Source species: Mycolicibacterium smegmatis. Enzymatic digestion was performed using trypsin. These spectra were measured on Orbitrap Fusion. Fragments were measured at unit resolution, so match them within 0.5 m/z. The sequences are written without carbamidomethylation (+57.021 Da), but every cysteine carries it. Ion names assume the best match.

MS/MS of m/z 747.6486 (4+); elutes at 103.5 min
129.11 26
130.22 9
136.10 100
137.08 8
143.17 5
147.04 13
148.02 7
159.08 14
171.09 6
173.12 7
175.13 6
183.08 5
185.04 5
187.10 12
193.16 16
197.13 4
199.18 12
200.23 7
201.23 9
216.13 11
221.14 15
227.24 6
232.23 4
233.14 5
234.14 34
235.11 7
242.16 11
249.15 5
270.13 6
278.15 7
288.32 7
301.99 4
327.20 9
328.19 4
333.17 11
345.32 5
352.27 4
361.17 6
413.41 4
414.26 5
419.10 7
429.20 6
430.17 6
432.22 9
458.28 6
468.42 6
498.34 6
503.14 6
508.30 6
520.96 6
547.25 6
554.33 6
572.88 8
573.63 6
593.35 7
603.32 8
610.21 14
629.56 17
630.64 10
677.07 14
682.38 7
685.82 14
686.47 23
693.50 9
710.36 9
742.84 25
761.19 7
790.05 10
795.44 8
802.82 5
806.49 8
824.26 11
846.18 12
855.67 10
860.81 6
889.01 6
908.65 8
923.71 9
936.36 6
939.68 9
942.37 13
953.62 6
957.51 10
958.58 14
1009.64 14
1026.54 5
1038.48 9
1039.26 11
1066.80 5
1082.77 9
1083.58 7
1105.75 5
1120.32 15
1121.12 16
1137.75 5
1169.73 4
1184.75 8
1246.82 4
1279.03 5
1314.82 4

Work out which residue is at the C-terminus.
K, that is, lysine.

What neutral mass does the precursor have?
2986.565 Da. Working: subtract the proton mass 1.00728 from the m/z, then multiply by 4.

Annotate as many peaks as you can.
{"y1": 147.04, "y2": 234.14, "y3": 333.17, "y4": 432.22, "y12++": 629.56, "y13++": 685.82, "y14++": 742.84, "y15++": 824.26, "y19++": 1038.48, "y20++": 1120.32, "y21+++": 790.05, "b2": 221.14, "b3": 278.15, "b5": 508.30, "b9": 1026.54, "y1-H2O": 129.11, "y2-H2O": 216.13, "y4-H2O": 414.26, "y13-H2O++": 677.07, "b4-H2O": 361.17, "b6-H2O": 603.32, "a2": 193.16, "imm. Y": 136.10}

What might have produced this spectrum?
#1 YGGTEIKYNGEEYLILSARDVLAVVSK (prob. 99%)

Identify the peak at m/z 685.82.
For m/z 685.82, the assignment is y13++: the last 13 residues (ILSARDVLAVVSK), charge 2+.

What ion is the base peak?
m/z: 136.10 | Ion: imm. Y | Description: the immonium ion of tyrosine